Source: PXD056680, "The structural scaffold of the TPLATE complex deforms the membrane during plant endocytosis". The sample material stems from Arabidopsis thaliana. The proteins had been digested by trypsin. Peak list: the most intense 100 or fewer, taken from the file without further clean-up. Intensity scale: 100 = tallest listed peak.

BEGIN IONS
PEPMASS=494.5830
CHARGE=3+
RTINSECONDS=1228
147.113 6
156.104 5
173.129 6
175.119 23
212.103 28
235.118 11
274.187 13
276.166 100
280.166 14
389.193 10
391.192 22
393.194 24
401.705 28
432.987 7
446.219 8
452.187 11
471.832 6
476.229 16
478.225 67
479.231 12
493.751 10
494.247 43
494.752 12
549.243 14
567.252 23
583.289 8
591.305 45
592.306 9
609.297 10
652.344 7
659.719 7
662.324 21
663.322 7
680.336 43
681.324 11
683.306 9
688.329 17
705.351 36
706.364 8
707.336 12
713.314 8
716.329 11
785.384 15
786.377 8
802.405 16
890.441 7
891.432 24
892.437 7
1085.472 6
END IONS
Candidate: IPHSSSAPNLSDTR
Probability correct: 0.99
Other possibilities: none found
Calculated monoisotopic mass: 1480.7270 Da
Matched intensity: 70%
Cleavages seen: 8 of 13
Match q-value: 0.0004
Order not fixed by the main ion series: I1-S6
Peak identities: y2 at 276.166 | y4 at 478.225 | y5 at 591.305 | b7 at 680.336 | y6 at 705.351 | internal PN at 212.103 | y7^2 at 401.705 | b9 at 891.432 | y7-NH3^2 at 393.194 | y1 at 175.119 | internal PHSSSA at 567.252 | y3 at 391.192 | b7-H2O at 662.324 | y6-NH3 at 688.329 | y7 at 802.405 | y7-NH3 at 785.384 | y4+i at 479.231 | internal PH at 235.118 | b8^2 at 389.193 | b6 at 609.297 | y5+i at 592.306 | b9^2 at 446.219 | a7 at 652.344 | b7-H2O+i at 663.322 | b9+i at 892.437